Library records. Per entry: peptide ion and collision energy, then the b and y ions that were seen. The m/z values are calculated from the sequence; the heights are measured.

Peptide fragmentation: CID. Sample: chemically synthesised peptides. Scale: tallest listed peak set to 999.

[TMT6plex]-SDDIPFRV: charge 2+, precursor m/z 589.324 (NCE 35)
317.202 12 b1
431.227 12 y7 2+
432.229 188 b2
518.309 94 y4
530.785 153 b7 2+
547.256 999 b3
631.393 858 y5
660.340 188 b4
746.420 165 y6
861.446 12 y7
904.461 35 b6

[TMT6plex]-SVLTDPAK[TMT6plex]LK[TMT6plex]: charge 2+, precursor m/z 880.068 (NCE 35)
317.202 40 b1
376.276 50 y1
416.271 60 b2
489.360 40 y2
507.857 430 y5 2+
529.355 90 b3
565.371 10 y6 2+
615.895 10 y7 2+
630.402 50 b4
635.892 30 b8 2+
672.437 20 y8 2+
692.434 40 b9 2+
721.971 30 y9 2+
745.429 879 b5
846.618 30 y3
913.519 20 b7
917.655 10 y4
1014.708 999 y5
1129.734 70 y6
1230.782 90 y7
1270.777 30 b8
1343.866 50 y8
1383.861 40 b9
1442.935 20 y9

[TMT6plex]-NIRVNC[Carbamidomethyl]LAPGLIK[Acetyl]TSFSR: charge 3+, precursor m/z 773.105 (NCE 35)
307.203 20 b3 2+
344.213 60 b1
384.206 10 y6 2+
409.219 20 y3
413.758 30 b5 2+
440.748 50 y7 2+
457.297 40 b2
493.774 290 b6 2+
496.251 170 y4
497.290 60 y8 2+
525.801 20 y9 2+
550.316 400 b7 2+
574.327 400 y10 2+
585.834 999 b8 2+
597.299 240 y5
609.846 80 y11 2+
613.398 90 b3
634.361 60 b9 2+
662.872 280 b10 2+
666.388 30 y12 2+
712.467 40 b4
719.414 380 b11 2+
746.403 110 y13 2+
767.405 250 y6
775.956 20 b12 2+
803.424 170 y14 2+
826.510 30 b5
852.959 50 y15 2+
861.008 270 b13 2+
880.489 230 y7
911.532 70 b14 2+
931.009 20 y16 2+
955.048 100 b15 2+
987.551 270 y17 2+
993.573 90 y8
1028.582 50 b16 2+
1050.594 160 y9
1072.098 340 b17 2+
1099.624 30 b7
1147.647 899 y10
1170.661 490 b8
1218.684 120 y11
1324.736 30 b10
1331.768 30 y12
1437.820 20 b11
1491.799 10 y13
1550.904 20 b12
1721.009 10 b13

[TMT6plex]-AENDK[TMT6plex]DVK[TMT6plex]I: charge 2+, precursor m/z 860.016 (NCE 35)
301.207 100 b1
430.250 150 b2
489.360 240 y2
530.860 539 y5 2+
544.293 90 b3
566.306 310 b6 2+
588.428 899 y3
615.840 60 b7 2+
645.395 190 y7 2+
659.320 589 b4
703.455 120 y4
709.916 180 y8 2+
794.469 909 b8 2+
1016.578 30 b5
1060.713 460 y5
1131.605 999 b6
1175.740 40 y6
1230.673 170 b7
1289.783 70 y7
1418.826 20 y8

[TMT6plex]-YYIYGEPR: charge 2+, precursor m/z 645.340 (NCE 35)
272.172 549 y2
393.234 80 b1
458.236 20 y4
556.297 100 b2
621.299 50 y5
669.381 120 b3
734.383 50 y6
832.444 90 b4
889.466 80 b5
897.446 120 y7
1018.508 999 b6
1115.561 20 b7

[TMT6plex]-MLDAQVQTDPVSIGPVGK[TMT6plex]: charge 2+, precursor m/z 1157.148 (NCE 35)
361.211 20 b1
376.276 20 y1
433.297 100 y2
474.295 40 b2
589.322 320 b3
629.418 110 y4
660.359 70 b4
686.440 470 y5
788.417 270 b5
799.524 110 y6
886.556 310 y7
887.486 300 b6
985.624 30 y8
1015.544 170 b7
1082.677 999 y9
1116.592 110 b8
1197.704 80 y10
1231.619 849 b9
1298.752 100 y11
1328.672 20 b10
1426.810 100 y12
1427.740 170 b11
1514.772 30 b12
1525.879 70 y13
1627.856 70 b13
1653.937 20 y14
1684.878 40 b14
1724.974 110 y15
1840.001 20 y16
1880.999 20 b16
1953.085 10 y17

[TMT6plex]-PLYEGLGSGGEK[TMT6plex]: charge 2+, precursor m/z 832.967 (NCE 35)
327.223 20 b1
376.276 410 y1
440.307 400 b2
505.318 60 y2
531.785 10 y9 2+
562.340 120 y3
603.370 490 b3
619.361 280 y4
706.393 260 y5
732.413 899 b4
763.415 779 y6
789.434 360 b5
876.499 190 y7
902.518 480 b6
933.520 999 y8
959.540 240 b7
1046.572 150 b8
1062.563 490 y9
1103.593 90 b9
1160.615 80 b10
1225.626 480 y10
1289.657 320 b11
1338.710 70 y11

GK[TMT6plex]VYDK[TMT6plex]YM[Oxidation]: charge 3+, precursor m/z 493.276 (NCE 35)
166.053 130 y1
257.681 20 b3 2+
329.117 300 y2
339.213 40 b4 2+
343.691 130 y3 2+
396.726 130 b5 2+
401.204 130 y4 2+
415.287 290 b2
482.736 599 y5 2+
514.355 410 b3
532.270 80 y6 2+
575.355 430 b6 2+
656.887 999 b7 2+
677.418 100 b4
686.374 100 y3
792.445 30 b5
801.401 160 y4
964.465 20 y5

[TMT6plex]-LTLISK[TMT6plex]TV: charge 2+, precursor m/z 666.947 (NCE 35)
343.254 260 b1
444.302 240 b2
445.300 80 y6 2+
557.386 999 b3
576.392 110 y3
608.407 390 b7 2+
670.470 110 b4
757.502 100 b5
776.508 410 y5
889.592 260 y6
990.640 649 y7

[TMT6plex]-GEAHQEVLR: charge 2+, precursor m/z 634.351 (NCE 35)
287.192 50 b1
288.203 120 y2
312.669 30 b4 2+
322.690 10 y5 2+
376.698 180 b5 2+
387.271 579 y3
416.234 340 b2
426.738 40 y7 2+
441.219 420 b6 2+
487.271 200 b3
491.259 999 y8 2+
516.314 180 y4
547.296 120 b8 2+
624.330 999 b4
644.373 100 y5
752.389 80 b5
781.432 210 y6
852.469 390 y7
881.431 340 b6
980.500 200 b7
981.511 60 y8
1093.584 300 b8

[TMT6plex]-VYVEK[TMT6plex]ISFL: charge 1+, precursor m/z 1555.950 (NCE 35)
492.302 40 b2
591.370 60 b3
720.413 120 b4
836.544 140 y5
965.587 90 y6
1064.655 70 y7
1077.671 999 b5
1190.755 909 b6
1227.719 240 y8
1277.787 400 b7
1424.855 440 b8

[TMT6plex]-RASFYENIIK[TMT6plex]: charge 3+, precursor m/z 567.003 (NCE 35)
376.276 400 y1
427.740 67 b5 2+
489.360 666 y2
492.261 400 b6 2+
549.282 999 b7 2+
602.444 200 y3
605.825 533 b8 2+
662.367 133 b9 2+
716.487 133 y4

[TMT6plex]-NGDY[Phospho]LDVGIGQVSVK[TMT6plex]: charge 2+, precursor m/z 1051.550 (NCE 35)
344.213 50 b1
376.276 300 y1
401.235 40 b2
475.344 80 y2
516.262 340 b3
558.353 10 y9 2+
562.376 290 y3
661.445 130 y4
672.408 10 y11 2+
759.291 80 b4
789.503 70 y5
846.525 470 y6
872.375 130 b5
879.947 20 y14 2+
959.609 120 y7
987.402 999 b6
1016.630 559 y8
1086.471 350 b7
1115.699 849 y9
1143.492 160 b8
1230.725 180 y10
1256.576 270 b9
1313.598 70 b10
1343.810 80 y11
1441.656 100 b11
1540.725 180 b12
1586.839 170 y12
1627.757 20 b13
1701.866 20 y13
1726.825 50 b14
1758.888 60 y14